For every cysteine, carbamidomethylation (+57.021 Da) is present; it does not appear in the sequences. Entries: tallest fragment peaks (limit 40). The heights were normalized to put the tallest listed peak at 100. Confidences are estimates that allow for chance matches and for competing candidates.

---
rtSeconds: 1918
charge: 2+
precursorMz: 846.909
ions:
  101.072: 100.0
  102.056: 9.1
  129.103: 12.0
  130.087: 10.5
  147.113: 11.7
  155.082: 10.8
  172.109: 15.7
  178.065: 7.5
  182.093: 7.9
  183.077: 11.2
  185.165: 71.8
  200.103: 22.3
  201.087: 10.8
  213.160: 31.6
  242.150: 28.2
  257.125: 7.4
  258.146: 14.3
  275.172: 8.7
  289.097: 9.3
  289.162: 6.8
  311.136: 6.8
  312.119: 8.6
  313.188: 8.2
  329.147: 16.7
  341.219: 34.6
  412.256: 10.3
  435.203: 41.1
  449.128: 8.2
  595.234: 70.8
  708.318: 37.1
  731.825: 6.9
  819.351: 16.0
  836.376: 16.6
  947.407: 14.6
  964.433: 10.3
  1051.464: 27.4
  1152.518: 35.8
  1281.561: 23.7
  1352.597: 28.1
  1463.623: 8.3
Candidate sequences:
- VLQAETSQQLCCQK (99%)
Molecular formula: C68H117N21O25S2 | Monoisotopic mass: 1691.7971 Da | Matched intensity: 95% | Protein's organism: Equus caballus | Observed mass: 1691.803 Da | Peptide ends: one end was not made by the enzyme | Stretches of unproven order: V1-L2
Annotated peaks: 101.072 -> immonium Q, 102.056 -> immonium E, 129.103 -> y1-H2O, 130.087 -> y1-NH3, 147.113 -> y1, 172.109 -> QA-CO internal, 183.077 -> AE-H2O internal, 185.165 -> a2, 200.103 -> QA internal, 201.087 -> AE internal, 213.160 -> b2, 242.150 -> LQ internal, 257.125 -> QQ internal, 258.146 -> y2-NH3, 275.172 -> y2, 289.097 -> CQ internal, 311.136 -> QAE-H2O internal, 313.188 -> LQA internal, 329.147 -> QAE internal, 341.219 -> b3, 412.256 -> b4, 435.203 -> y3, 449.128 -> CCQ internal, 595.234 -> y4, 708.318 -> y5, 731.825 -> y12-H2O++, 819.351 -> y6-NH3, 836.376 -> y6, 947.407 -> y7-NH3, 964.433 -> y7, 1051.464 -> y8, 1152.518 -> y9, 1281.561 -> y10, 1352.597 -> y11, 1463.623 -> y12-NH3

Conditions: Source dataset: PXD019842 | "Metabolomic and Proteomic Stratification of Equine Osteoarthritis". Sampled organism(s): Equus caballus. Synovial fluid treated with hyaluronidase and filtered; native or ProteoMiner-depleted; trypsin (plus Lys-C for depleted) digestion; nanoLC Q Exactive, 60, 90 or 120 min gradients. Proteins were proteolysed with trypsin. Spectrometer: Q Exactive.